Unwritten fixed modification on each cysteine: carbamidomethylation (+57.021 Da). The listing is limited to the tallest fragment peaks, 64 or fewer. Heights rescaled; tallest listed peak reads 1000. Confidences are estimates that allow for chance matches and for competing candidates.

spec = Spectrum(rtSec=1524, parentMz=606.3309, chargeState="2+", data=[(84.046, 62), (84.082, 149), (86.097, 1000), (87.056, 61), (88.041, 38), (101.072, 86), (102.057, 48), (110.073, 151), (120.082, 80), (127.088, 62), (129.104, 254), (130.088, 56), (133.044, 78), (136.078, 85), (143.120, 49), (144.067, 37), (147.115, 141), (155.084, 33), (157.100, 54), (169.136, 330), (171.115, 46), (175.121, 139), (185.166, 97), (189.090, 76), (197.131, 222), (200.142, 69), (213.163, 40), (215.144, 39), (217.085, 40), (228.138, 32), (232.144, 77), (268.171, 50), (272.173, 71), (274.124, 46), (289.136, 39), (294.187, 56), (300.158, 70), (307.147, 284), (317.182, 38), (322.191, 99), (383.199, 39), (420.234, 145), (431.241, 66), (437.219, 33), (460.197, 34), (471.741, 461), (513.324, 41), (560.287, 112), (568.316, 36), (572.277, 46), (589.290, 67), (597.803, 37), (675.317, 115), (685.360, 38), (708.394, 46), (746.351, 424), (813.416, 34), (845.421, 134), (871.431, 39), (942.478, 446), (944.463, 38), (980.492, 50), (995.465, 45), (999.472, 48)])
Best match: VGIPVADEAGQR
How sure: high
Modifications: none
Formula: C51H86N16O18
Theoretical neutral mass: 1210.6306 Da
Intensity explained: 59%
Backbone bonds with an ion: 8 of 11
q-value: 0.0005
Observed mass: 1210.647 Da
Ion assignments:
86.10	L/I immonium
471.74	y9++
942.48	y9
746.35	y7
169.14	internal-PV-CO
129.10	a2
197.13	internal-PV
175.12	y1
845.42	y8
675.32	y6
560.29	y5
101.07	Q immonium
431.24	y4
84.05	E-H2O immonium
157.10	b2
268.17	internal-GIP
143.12	internal-GI-CO
102.06	E immonium
171.12	internal-GI
383.20	internal-PVAD
88.04	D immonium

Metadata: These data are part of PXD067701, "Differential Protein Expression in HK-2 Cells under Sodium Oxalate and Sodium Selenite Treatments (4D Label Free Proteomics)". The sample derives from Homo sapiens. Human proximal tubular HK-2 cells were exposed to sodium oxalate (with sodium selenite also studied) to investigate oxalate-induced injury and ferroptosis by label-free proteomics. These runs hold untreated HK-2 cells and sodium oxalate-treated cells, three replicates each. Sample details: strain: HK-2; material: cells. Proteins were digested with trypsin. Tandem mass spectra were obtained on Q Exactive by means of HCD fragmentation.